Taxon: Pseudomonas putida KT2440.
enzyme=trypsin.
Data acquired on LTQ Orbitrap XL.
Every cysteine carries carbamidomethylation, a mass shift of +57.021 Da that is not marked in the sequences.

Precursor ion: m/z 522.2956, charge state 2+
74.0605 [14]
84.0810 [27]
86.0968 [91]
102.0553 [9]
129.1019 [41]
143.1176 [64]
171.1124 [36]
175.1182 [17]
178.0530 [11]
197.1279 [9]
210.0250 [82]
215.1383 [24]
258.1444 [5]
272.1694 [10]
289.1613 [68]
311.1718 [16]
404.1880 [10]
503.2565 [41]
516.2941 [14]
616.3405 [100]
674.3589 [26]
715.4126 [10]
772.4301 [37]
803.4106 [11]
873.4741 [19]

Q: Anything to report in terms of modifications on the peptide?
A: No.

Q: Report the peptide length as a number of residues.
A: Residue count: 10.

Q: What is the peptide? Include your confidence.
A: GLTGVLVDNR 99%

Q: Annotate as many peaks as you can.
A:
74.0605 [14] immonium T
84.0810 [27] unknown
86.0968 [91] immonium L/I
102.0553 [9] unknown
129.1019 [41] unknown
143.1176 [64] a2
171.1124 [36] b2
175.1182 [17] y1
178.0530 [11] unknown
197.1279 [9] LT-18 internal
210.0250 [82] unknown
215.1383 [24] LT internal
258.1444 [5] TGV internal
272.1694 [10] unknown
289.1613 [68] y2
311.1718 [16] b4-18
404.1880 [10] y3
503.2565 [41] y4
516.2941 [14] unknown
616.3405 [100] y5
674.3589 [26] unknown
715.4126 [10] y6
772.4301 [37] y7
803.4106 [11] unknown
873.4741 [19] y8